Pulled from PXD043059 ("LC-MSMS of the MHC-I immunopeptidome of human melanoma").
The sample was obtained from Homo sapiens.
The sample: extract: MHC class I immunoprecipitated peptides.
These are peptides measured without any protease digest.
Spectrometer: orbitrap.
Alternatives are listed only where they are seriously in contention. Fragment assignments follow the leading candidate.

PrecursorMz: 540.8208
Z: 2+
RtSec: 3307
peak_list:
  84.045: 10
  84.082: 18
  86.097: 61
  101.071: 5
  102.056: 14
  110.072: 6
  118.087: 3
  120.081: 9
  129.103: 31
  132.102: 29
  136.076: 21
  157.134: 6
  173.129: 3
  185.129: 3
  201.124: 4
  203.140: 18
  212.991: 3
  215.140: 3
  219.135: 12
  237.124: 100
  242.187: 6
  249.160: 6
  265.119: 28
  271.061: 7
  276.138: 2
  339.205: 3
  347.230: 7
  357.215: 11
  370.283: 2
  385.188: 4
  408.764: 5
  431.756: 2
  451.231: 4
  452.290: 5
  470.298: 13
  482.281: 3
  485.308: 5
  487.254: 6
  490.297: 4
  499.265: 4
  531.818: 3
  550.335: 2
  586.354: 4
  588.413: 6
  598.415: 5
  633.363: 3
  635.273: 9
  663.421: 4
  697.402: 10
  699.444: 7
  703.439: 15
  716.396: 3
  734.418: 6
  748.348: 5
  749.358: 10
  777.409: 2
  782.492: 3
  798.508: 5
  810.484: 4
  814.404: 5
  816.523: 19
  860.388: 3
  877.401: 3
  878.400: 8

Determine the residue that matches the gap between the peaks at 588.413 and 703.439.
A residue mass of 115.027, that of aspartate (D), matches the observed gap of 115.026.

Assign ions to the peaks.
- y1 +V, 118.087
- y2 +T, 219.135
- y3 +K, 347.230
- y5 +KL, 588.413
- y6 +D, 703.439
- y7 +I, 816.523
- y7++, 408.764
- y8++ +Y, 490.297
- b2 +TY, 265.119
- b6, 734.418
- b7++ +K, 431.756
- b8++ +T, 482.281
- y2-H2O, 201.124
- y7-H2O, 798.508
- b6-H2O, 716.396
- a2, 237.124
- prec-H2O++, 531.818
- int(KL), 242.187
- int(IDK), 357.215
- int(KLK), 370.283
- int(IDKL), 470.298
- int(DKLK), 485.308
- K-NH3 immonium, 84.082
- L/I immonium, 86.097
- Y immonium, 136.076

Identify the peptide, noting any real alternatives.
TYIDKLKTV
Match probability: 99%

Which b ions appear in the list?
b2, b6, b7 and b8.

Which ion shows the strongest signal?
The peak at m/z 237.124 is a2: the first 2 residues (TY), charge 1+, minus CO.

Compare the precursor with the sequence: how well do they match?
Expected m/z 540.8186; deviation +4.1 ppm.

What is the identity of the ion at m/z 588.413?
Peak m/z 588.413 -> y5: the last 5 residues (KLKTV), charge 1+.